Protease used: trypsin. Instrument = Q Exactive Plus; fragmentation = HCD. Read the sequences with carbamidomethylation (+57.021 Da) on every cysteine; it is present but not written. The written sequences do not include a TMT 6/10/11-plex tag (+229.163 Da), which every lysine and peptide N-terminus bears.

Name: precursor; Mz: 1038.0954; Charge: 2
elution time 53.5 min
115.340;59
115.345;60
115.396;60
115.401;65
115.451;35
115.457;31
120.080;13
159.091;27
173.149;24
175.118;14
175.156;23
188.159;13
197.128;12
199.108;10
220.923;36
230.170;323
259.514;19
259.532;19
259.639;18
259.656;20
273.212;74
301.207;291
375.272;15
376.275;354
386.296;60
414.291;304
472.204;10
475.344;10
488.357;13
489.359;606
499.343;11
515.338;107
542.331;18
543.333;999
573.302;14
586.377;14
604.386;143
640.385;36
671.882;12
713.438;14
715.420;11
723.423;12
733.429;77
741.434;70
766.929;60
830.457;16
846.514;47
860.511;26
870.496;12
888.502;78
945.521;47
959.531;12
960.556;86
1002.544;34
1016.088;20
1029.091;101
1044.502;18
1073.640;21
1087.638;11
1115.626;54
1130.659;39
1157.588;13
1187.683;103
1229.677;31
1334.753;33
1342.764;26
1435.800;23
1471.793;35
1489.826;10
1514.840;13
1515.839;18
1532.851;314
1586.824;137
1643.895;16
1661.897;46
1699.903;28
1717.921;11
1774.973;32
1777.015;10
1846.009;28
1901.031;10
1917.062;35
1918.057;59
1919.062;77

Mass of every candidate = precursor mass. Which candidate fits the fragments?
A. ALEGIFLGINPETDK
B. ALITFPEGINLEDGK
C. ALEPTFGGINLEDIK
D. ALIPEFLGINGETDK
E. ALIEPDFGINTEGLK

C
Ion matches (b and y): 11 for A, 6 for B, 29 for C, 6 for D and 8 for E.

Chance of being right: 99%
Fragment matches:
ion	m/z
F immonium	120.08
int PT	199.11
intact tag	230.17
a1	273.21
b1	301.21
y1	376.28
a2	386.30
b2	414.29
int NLED	472.20
y2	489.36
a3	515.34
b3	543.33
int PTFGGI	573.30
y3-H2O	586.38
y3	604.39
b4	640.39
a5	713.44
y4-H2O	715.42
b5-H2O	723.42
y4	733.43
b5	741.43
y12++	766.93
y5	846.51
a6	860.51
b6-H2O	870.50
b6	888.50
b7	945.52
y6	960.56
b8	1002.54
prec-H2O++	1029.09
y7	1073.64
a9	1087.64
b9	1115.63
y8	1130.66
y9	1187.68
b10	1229.68
y10	1334.75
b11	1342.76
y11	1435.80
b12	1471.79
y12-H2O	1514.84
y12-H2O isotope	1515.84
y12	1532.85
b13	1586.82
y13-H2O	1643.90
y13	1661.90
b14	1699.90
y14	1774.97